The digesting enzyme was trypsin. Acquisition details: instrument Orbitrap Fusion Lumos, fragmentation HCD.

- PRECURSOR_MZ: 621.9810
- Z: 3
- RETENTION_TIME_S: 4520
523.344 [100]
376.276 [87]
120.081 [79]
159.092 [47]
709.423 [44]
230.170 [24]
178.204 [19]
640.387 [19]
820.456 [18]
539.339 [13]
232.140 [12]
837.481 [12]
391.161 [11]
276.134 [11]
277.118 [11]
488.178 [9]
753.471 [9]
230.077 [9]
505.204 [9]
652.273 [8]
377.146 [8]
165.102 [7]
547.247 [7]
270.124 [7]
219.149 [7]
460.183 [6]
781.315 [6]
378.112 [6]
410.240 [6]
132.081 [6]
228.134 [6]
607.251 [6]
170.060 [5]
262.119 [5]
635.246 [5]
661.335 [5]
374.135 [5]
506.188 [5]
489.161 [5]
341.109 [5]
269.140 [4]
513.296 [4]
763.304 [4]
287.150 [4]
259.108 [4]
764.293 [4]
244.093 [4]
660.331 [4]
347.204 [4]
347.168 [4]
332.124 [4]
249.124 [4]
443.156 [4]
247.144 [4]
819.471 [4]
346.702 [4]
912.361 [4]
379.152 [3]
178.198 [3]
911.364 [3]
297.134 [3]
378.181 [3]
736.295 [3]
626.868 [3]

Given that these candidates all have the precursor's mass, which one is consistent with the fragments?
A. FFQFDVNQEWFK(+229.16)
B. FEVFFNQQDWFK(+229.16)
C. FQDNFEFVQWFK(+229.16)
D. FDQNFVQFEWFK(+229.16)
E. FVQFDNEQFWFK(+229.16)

FQDNFEFVQWFK(+229.16) (C).

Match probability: 0.99
Peaks accounted for: 523.34 = y2, 376.28 = y1, 120.08 = immonium F, 159.09 = immonium W, 709.42 = y3, 230.17 = intact tag, 820.46 = y4-NH3, 837.48 = y4, 391.16 = b3, 276.13 = b2, 277.12 = int FE, 488.18 = b4-NH3, 230.08 = int DN, 505.20 = b4, 652.27 = b5, 377.15 = int DNF, 219.15 = int FV-CO, 781.32 = b6, 228.13 = int VQ, 262.12 = int NF, 635.25 = b5-NH3, 374.14 = b3-NH3, 506.19 = int DNFE, 763.30 = b6-H2O, 259.11 = b2-NH3, 764.29 = b6-NH3, 244.09 = int QD, 249.12 = int FE-CO, 247.14 = int FV, 819.47 = y4-H2O, 346.70 = y3-NH3(2+), 912.36 = b7-NH3 13C, 911.36 = b7-NH3